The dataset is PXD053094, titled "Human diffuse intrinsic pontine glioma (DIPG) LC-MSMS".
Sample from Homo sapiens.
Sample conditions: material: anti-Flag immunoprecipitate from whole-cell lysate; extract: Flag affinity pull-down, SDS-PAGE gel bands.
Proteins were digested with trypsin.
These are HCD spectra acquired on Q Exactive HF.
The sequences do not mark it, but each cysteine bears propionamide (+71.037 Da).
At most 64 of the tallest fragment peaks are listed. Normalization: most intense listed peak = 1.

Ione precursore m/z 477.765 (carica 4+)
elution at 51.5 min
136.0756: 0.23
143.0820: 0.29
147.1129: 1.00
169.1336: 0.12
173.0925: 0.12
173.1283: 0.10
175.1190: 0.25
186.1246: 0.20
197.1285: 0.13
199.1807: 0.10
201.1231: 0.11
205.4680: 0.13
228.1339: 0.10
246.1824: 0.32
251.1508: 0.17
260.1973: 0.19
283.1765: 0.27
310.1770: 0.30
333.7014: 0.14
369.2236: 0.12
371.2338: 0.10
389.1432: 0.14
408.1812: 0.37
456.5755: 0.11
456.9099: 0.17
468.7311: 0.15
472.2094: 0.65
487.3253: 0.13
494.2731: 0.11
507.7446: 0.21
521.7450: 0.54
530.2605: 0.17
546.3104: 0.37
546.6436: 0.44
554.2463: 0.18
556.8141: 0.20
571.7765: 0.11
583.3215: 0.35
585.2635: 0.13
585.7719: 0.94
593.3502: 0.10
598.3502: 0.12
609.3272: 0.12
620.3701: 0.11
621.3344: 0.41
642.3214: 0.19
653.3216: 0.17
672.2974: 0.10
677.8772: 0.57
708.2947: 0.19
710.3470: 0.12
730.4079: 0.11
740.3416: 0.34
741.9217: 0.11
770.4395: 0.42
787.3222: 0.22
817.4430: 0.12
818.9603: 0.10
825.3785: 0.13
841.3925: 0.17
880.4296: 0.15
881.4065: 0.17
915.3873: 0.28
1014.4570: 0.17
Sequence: AAEPGKLEQVRPQELSR (almost certain)
Chemical formula: C81H138N26O27
Calculated mass: 1907.0225 Da
Matched intensity: 23%
Protein: Genetic suppressor element 1 (GSE1, Q14687)
Protein positions: 946-962
Observed mass: 1907.031 Da
Stretches of unproven order: Q9-S16
Assignments:
| m/z | ion |
|---|---|
| 175.1190 | y1 |
| 556.8141 | y9²⁺ |
| 621.3344 | y10²⁺ |
| 677.8772 | y11²⁺ |
| 741.9217 | y12²⁺ |
| 770.4395 | y13²⁺ |
| 818.9603 | y14²⁺ |
| 546.3104 | y14³⁺ |
| 143.0820 | b2 |
| 283.1765 | int PGK |
| 546.6436 | y14³⁺ iso1 |